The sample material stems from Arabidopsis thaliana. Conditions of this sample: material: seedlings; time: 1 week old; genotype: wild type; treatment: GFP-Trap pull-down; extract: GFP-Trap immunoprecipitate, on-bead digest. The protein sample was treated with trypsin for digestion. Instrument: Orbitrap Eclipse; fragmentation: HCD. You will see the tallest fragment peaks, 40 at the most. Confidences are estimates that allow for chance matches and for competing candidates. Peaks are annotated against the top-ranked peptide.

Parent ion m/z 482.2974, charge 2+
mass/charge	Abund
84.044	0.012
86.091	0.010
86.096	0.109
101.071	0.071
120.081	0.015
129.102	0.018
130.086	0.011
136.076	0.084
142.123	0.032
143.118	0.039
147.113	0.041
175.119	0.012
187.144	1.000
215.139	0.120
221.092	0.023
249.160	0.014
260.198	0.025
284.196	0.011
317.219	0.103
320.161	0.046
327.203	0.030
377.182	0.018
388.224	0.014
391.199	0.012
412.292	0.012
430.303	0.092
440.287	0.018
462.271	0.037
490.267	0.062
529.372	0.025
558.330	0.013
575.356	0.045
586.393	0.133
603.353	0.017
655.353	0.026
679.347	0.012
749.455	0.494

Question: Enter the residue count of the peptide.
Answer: Number of residues: 9.

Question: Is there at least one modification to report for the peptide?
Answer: No modification to report.

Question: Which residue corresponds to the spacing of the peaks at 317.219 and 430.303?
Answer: A difference of 113.084 is observed; it matches leucine or isoleucine (L/I), residue mass 113.084.

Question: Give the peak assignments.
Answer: 86.096: Imm-L/I, 129.102: y_1-18, 130.086: y_1-17, 136.076: Imm-Y, 147.113: y_1, 187.144: a_2, 215.139: b_2, 221.092: internal YG, 260.198: y_2, 284.196: internal LGI, 317.219: y_3, 320.161: internal YGV, 327.203: internal GVLG, 412.292: y_4-18, 430.303: y_4, 529.372: y_5, 586.393: y_6, 749.455: y_7

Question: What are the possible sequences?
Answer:
* TIYGVLGIK (confidence 99%)